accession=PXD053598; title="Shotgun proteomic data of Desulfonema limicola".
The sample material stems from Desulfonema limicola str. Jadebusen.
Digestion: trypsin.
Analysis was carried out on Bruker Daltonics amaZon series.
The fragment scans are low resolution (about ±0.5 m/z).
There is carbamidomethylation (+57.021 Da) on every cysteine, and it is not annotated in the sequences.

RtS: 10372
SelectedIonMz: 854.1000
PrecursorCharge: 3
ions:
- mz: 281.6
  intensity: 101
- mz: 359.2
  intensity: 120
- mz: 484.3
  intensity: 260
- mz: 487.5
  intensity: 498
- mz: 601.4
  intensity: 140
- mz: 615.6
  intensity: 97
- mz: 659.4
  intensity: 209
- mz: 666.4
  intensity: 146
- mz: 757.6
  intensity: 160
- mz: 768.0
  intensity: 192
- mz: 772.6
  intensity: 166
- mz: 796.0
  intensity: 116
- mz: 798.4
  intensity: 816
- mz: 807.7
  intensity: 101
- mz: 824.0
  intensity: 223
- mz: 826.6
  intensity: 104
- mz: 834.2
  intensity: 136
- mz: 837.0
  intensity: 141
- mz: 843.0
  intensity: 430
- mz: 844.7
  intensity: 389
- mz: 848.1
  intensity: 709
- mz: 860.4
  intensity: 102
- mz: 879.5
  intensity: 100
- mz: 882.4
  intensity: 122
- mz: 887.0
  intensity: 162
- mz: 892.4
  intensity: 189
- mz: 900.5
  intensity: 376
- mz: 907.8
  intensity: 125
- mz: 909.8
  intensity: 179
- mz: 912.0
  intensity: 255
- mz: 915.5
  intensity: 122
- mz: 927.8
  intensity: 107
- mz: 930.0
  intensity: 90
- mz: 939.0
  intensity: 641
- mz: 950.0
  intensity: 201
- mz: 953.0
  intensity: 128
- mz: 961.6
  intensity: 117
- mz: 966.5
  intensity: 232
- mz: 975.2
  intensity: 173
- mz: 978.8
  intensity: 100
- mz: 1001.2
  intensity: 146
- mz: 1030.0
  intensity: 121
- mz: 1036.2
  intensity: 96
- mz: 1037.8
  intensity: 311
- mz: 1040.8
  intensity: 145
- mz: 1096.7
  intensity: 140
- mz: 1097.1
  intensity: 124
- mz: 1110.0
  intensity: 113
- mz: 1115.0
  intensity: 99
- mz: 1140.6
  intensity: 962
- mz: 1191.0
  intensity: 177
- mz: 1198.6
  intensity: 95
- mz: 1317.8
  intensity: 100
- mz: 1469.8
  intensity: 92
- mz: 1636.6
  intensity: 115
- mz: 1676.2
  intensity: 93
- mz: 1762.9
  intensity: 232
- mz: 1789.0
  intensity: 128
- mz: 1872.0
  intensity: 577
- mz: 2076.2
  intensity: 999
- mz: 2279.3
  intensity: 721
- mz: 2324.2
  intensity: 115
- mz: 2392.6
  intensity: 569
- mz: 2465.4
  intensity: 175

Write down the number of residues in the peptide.
Length: 24 residues.

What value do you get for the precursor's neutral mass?
Taking the proton mass 1.00728 off the m/z and then multiplying by 3 gives 2559.278 Da.

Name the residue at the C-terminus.
Residue: arginine (R).

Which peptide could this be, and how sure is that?
1) PAISDEADNLVVEVAQHLGDNVVR 98%

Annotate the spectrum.
484.3 is b5, 487.5 is y4, 659.4 is y6, 666.4 is b7-18, 768.0 is y14(2+), 772.6 is y7, 798.4 is y22(3+), 826.6 is b16(2+), 848.1 is parent-18(3+), 909.8 is y8, 939.0 is y17(2+), 1037.8 is y9 or b20(2+), 1096.7 is y20(2+), 1789.0 is b17, 2279.3 is y21, 2392.6 is y22

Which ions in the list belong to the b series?
b5, b16 and b17.

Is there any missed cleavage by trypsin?
No site was missed.

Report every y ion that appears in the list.
y4, y6, y7, y8, y14, y17, y20, y21 and y22.